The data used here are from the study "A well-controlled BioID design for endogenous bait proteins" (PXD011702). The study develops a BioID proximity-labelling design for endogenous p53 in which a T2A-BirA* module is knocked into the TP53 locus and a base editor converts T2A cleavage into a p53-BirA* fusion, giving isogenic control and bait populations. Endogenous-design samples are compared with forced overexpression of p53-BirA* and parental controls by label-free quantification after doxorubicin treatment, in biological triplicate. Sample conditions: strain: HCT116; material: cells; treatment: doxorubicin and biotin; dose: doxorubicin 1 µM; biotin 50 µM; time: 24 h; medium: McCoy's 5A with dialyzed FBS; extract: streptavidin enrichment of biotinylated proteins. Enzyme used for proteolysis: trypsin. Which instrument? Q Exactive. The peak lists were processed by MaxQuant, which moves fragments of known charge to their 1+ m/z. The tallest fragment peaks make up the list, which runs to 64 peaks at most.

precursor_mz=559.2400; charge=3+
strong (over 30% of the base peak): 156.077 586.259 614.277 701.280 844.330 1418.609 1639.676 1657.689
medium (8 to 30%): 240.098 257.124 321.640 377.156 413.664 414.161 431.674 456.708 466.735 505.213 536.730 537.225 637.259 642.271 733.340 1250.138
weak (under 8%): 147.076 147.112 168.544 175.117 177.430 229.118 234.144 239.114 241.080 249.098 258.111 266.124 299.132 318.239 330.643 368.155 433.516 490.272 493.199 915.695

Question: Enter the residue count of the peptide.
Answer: A total of 14 residues.

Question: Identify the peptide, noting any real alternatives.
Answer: EQHQHSDLDSNQTH 0.99

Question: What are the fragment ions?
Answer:
y1+ 156.077
internal-DL 229.118
y2-H2O+ 239.114
b2-H2O+ 240.098
b2-NH3+ 241.080
y2+ 257.124
b2+ 258.111
internal-QH 266.124
b5-H2O++ 321.640
b5++ 330.643
y3-NH3+ 368.155
b3-H2O+ 377.156
b7++ 431.674
b4-H2O+ 505.213
b9-H2O++ 536.730
b9-NH3++ 537.225
y5+ 586.259
b11-H2O++ 637.259
b5-H2O+ 642.271
y6+ 701.280
b7-H2O+ 844.330
y12+ 1418.609

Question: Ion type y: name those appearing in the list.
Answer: y1, y2, y5, y6 and y12.

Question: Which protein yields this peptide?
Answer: Cytoskeleton-associated protein 5 (CKAP5, Q14008), residues 1990 to 2003.

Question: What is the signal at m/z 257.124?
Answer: Identity of m/z 257.124: y2+ - the last 2 residues (TH), charge 1+.

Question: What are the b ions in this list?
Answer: b2, b5 and b7.